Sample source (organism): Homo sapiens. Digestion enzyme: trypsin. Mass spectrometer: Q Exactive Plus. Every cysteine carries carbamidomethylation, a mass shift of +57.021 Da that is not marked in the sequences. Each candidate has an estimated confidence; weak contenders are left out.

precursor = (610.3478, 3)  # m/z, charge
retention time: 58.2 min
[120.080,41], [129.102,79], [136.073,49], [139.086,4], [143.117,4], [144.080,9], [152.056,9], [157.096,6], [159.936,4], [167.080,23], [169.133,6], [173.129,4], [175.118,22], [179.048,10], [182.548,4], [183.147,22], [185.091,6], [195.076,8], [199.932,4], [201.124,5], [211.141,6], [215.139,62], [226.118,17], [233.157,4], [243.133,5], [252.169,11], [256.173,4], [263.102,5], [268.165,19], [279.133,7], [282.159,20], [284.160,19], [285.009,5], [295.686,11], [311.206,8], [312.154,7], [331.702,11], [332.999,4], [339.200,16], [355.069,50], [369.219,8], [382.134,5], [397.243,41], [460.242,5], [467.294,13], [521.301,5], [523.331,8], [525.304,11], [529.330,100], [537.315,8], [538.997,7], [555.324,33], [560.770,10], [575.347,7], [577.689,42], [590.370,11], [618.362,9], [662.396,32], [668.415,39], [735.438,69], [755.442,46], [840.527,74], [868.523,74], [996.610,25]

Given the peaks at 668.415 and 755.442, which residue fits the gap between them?
gap=87.027; residue=serine (S); residue mass=87.032

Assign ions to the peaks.
120.08 [b2-NH3^2]; 173.13 [internal-LS-CO]; 201.12 [internal-LS]; 215.14 [y2]; 256.17 [b2]; 268.17 [internal-PLG]; 284.16 [y3-H3PO4]; 339.20 [internal-PLGA]; 369.22 [b7-H2O^2]; 382.13 [y3]; 397.24 [y4-H3PO4]; 525.30 [y6-H3PO4]; 537.32 [b5-H2O]; 555.32 [b5]; 577.69 [parent-H3PO4^3]; 668.42 [b6]; 735.44 [y8-H3PO4]; 755.44 [b7]; 840.53 [a8]; 868.52 [b8]; 996.61 [b9]

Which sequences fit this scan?
1. RVPTTLSIKPLGAIS[Phospho]PV (0.99)

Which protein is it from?
PDZ domain-containing protein 8 (PDZD8, Q8NEN9), residues 524 to 540.

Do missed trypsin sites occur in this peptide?
The number of missed sites is 1: after R1.

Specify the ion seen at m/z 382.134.
That's y3 at m/z 382.134, in other words the last 3 residues (SPV), charge 1+.